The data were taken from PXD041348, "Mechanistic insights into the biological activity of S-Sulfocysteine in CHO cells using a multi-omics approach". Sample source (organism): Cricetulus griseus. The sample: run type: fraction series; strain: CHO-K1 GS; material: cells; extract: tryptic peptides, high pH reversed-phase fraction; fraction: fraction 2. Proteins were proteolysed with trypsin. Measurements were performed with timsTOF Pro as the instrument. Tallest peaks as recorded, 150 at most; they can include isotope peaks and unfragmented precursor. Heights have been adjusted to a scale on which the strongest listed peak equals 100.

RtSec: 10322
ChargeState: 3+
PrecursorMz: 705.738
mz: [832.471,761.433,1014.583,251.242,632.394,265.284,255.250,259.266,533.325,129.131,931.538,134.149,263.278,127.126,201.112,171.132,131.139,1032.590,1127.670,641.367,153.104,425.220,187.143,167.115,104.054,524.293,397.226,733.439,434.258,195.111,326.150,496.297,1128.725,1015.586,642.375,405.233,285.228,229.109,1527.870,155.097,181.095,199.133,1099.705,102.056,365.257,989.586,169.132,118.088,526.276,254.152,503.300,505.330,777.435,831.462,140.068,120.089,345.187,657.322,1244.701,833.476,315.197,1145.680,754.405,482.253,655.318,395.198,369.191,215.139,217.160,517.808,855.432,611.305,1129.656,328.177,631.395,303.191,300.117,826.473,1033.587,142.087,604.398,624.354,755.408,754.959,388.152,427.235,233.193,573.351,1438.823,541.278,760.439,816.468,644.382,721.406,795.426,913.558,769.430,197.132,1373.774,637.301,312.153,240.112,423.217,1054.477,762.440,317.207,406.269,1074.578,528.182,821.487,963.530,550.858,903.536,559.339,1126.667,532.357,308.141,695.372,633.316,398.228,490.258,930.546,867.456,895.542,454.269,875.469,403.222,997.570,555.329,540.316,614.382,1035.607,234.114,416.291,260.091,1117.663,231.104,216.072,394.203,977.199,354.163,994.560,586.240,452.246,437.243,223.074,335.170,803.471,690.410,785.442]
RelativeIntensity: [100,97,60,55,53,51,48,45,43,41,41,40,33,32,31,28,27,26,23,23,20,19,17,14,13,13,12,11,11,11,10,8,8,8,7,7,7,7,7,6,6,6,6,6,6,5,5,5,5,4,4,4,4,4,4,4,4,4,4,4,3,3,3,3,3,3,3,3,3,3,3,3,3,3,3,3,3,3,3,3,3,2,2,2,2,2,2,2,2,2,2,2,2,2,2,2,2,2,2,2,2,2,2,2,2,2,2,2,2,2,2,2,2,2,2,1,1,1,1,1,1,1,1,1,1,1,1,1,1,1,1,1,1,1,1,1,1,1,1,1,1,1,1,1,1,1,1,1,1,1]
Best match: [TMTpro]-EVVEAVTIVETPPMVVV
Assignment confidence: 0.99
Calculated monoisotopic mass: 2114.1869 Da
Intensity explained: 55%
Protein match: Large ribosomal subunit protein uL3 (Rpl3, A0A8C2MUL9)
Position in protein: 72-88
Interpreted peaks: 102.056 immonium E; 104.054 immonium M; 118.088 y1; 127.126 reporter ion; 129.131 reporter ion; 131.139 reporter ion; 134.149 reporter ion; 187.143 int. TI-CO; 195.111 int. PP; 215.139 int. TI; 406.269 a1; 425.220 int. PPMV; 427.235 int. PMVV; 434.258 b1; 505.330 a2; 524.293 int. PPMVV; 533.325 b2; 604.398 a3; 614.382 b3-H2O; 632.394 b3; 641.367 y6; 642.375 y6 iso1; 733.439 a4; 761.433 b4; 762.440 b4 iso1; 832.471 b5; 833.476 b5 iso1; 931.538 b6; 1014.583 b7-H2O; 1015.586 b7-H2O iso1; 1032.590 b7; 1033.587 b7 iso1; 1127.670 b8-H2O; 1145.680 b8; 1373.774 b10